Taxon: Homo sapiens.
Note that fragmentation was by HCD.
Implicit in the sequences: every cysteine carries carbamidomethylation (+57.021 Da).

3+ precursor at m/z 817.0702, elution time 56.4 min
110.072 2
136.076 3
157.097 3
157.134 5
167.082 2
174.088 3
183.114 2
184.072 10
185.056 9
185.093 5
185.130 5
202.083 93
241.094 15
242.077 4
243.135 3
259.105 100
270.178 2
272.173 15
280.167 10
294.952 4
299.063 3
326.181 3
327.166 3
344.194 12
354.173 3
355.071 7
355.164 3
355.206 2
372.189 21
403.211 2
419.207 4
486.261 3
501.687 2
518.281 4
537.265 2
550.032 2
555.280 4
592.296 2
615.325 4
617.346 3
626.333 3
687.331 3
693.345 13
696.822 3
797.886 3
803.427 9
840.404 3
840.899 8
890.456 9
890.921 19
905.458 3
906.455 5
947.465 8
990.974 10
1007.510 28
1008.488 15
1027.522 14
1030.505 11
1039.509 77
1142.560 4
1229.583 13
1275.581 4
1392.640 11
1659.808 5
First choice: NSGLPSLTSSLYSDHSWVVM[Oxidation]PR, very high, 99%
Mass error: +5.9 ppm | Protein: Stromal interaction molecule 2 (STIM2, Q9P246) | Protein's organism: Homo sapiens | Neutral mass: 2448.189 Da
Fragment assignments:
b3: 259.105
b2: 202.083
y18^2+: 1039.509
y18-CH4SO^2+: 1007.510
b4: 372.189
y15^2+: 890.921
b3-H2O: 241.094
y2: 272.173
y8: 1027.522
y10: 1229.583
a4: 344.194
y18-H2O^2+: 1030.505
y11: 1392.640
b2-H2O: 184.072
y17^2+: 990.974
y6: 803.427
b2-NH3: 185.056
y7: 890.456
y16^2+: 947.465
internal-PS: 185.093
b3-NH3: 242.077
y9: 1142.560
y3: 419.207
y4: 518.281
y14^2+: 840.404
internal-PS-CO: 157.097
Imm-Y: 136.076
internal-PSLTS: 486.261
b4-NH3: 355.164
b4-H2O: 354.173
y5: 617.346
a2: 174.088
y11^2+: 696.822
Imm-H: 110.072
internal-PS-H2O: 167.082